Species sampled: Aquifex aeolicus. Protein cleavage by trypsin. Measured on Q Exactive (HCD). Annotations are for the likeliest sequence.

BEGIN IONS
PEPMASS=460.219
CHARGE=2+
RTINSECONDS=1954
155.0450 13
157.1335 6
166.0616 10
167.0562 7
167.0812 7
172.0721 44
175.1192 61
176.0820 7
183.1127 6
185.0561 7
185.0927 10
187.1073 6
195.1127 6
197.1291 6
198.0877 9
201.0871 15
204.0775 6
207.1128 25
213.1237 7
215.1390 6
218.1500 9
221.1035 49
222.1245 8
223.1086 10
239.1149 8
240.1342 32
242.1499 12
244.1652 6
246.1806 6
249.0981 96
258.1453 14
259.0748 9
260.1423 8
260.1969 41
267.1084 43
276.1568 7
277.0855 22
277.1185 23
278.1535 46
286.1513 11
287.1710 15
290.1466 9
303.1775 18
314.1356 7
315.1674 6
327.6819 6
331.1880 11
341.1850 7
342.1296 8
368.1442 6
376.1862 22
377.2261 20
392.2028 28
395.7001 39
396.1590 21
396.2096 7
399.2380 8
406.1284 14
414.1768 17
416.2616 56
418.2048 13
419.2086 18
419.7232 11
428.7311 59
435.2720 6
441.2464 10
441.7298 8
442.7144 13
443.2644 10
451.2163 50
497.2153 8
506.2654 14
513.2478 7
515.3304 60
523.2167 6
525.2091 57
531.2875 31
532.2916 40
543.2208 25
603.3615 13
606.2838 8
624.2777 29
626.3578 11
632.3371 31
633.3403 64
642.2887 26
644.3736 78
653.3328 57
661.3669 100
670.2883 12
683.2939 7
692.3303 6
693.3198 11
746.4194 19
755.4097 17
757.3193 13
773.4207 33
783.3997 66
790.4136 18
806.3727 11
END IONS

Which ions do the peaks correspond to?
{"278.1535": "y2", "377.2261": "y3", "506.2654": "y4", "653.3328": "y5", "395.7001": "y6^2+", "267.1084": "b2", "414.1768": "b3", "543.2208": "b4", "642.2887": "b5", "260.1423": "y2-H2O", "249.0981": "b2-H2O", "525.2091": "b4-H2O", "624.2777": "b5-H2O", "239.1149": "a2", "451.2163": "parent-H2O^2+", "376.1862": "internal-FEV", "513.2478": "internal-HFEV"}

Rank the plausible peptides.
EHFEVMK
ID confidence: almost certain, 99%
Likely also present: M[+15.9949]EEVLQR (2+), giving y1 175.1192, b2 277.0855, y2 303.1775, b3 406.1284, y3 416.2616, y4 515.3304, y5 644.3736, y6 773.4207